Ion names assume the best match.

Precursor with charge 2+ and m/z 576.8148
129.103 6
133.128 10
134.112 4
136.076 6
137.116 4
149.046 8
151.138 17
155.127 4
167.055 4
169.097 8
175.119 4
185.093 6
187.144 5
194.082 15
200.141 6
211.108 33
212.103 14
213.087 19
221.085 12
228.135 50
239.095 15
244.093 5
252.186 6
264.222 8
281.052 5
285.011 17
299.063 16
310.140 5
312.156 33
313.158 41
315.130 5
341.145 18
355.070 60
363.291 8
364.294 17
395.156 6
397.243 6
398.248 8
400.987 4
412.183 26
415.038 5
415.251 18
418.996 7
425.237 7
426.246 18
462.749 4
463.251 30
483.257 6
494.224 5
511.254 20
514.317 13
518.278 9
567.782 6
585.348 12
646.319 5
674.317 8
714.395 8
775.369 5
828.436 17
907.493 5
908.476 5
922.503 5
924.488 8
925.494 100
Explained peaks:
151.138  y1
252.186  y2
415.251  y3
514.317  y4
585.348  y5
714.395  y6
828.436  y7
925.494  y8
463.251  y8++
228.135  b2
133.128  y1-H2O
134.112  y1-NH3
397.243  y3-H2O
907.493  y8-H2O
908.476  y8-NH3
518.278  y9-H2O++
211.108  b2-NH3
200.141  a2
315.130  internal-NEA
341.145  internal-PNE
412.183  internal-PNEA
511.254  internal-PNEAV
674.317  internal-PNEAVY
136.076  imm(Y)
Candidates, best first: {"VQPNEAVYTK(+4)": "near certain, 99%"}
Mods: a SILAC label on K10; Molecular formula: C51H77[2H]4N13O17; Monoisotopic mass: 1151.6124 Da; Share of listed intensity explained: 50%; Bond coverage: 8 of 9; Protein's organism: Homo sapiens

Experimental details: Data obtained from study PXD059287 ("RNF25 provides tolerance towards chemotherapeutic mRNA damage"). The sample was taken from Homo sapiens. SILAC HAP1 lysates (RIPA, 500 mM NaCl, sonication) pooled 1:1:1, acetone precipitated, trypsin digested; diGly antibody or TiO2 enrichment, SCX fractionation, StageTips; nanoLC C18 55 cm, DDA top15 HCD on Orbitrap. Protease: trypsin. Setup: Q Exactive Plus, HCD.